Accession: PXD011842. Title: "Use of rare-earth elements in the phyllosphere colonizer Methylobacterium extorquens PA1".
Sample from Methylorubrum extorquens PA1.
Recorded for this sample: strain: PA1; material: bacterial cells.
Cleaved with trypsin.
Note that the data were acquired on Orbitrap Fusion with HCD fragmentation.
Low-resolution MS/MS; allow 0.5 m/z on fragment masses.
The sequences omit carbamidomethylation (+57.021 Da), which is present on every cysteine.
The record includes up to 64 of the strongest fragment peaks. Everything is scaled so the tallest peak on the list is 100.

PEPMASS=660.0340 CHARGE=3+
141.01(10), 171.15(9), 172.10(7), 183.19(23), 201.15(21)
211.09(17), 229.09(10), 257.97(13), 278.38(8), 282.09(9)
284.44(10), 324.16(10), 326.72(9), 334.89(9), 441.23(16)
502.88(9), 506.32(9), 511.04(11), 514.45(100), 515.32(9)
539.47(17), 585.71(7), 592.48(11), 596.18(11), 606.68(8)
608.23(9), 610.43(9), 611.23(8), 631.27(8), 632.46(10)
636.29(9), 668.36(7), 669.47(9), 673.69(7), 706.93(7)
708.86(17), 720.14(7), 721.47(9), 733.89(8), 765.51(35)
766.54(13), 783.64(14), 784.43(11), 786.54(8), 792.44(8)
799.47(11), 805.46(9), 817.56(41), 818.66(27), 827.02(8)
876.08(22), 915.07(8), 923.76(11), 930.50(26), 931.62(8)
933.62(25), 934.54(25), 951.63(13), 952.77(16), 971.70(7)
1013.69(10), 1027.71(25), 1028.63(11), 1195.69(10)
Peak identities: 514.45 -> y9^2+, 817.56 -> y7, 765.51 -> b7-H2O, 818.66 -> y7 M+1, 930.50 -> y8, 1027.71 -> y9, 933.62 -> b9-H2O, 201.15 -> a2, 783.64 -> b7, 951.63 -> b9, 1028.63 -> y9 M+1, 229.09 -> b2, 1195.69 -> y11, 931.62 -> y8 M+1, 786.54 -> b15-H2O^2+, 278.38 -> b5^2+
Rank 1: EVLGRVEPAPLADELIEK [0.99]
Calculated mass: 1977.0783 Da
Error: +1.0 ppm
Backbone bonds with an ion: 6 of 17
Order taken from the database: E1-V2, L3-R5, V6-E7, P8-A9, A12-K18